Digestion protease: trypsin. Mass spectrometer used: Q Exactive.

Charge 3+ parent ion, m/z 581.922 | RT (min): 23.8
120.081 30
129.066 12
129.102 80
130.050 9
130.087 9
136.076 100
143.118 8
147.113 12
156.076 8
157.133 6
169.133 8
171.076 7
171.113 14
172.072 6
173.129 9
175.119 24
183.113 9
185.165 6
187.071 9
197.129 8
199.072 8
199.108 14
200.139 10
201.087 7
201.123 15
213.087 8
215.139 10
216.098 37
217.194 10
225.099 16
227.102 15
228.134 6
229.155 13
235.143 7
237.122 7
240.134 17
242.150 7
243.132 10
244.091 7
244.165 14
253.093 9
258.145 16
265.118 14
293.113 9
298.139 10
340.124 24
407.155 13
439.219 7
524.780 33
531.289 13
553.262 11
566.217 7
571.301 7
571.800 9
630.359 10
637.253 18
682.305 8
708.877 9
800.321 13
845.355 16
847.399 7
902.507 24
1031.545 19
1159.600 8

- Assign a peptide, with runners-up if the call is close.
  SHDPEAYVYENYEK
Estimated confidence: very high

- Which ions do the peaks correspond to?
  [(129.102, "y1-H2O"), (130.087, "y1-NH3"), (136.076, "imm(Y)"), (147.113, "y1"), (225.099, "b2"), (258.145, "y2-H2O"), (298.139, "internal-PEA"), (340.124, "b3"), (407.155, "internal-YEN"), (439.219, "y3"), (553.262, "y4"), (566.217, "b5"), (637.253, "b6"), (682.305, "y5"), (800.321, "b7"), (845.355, "y6")]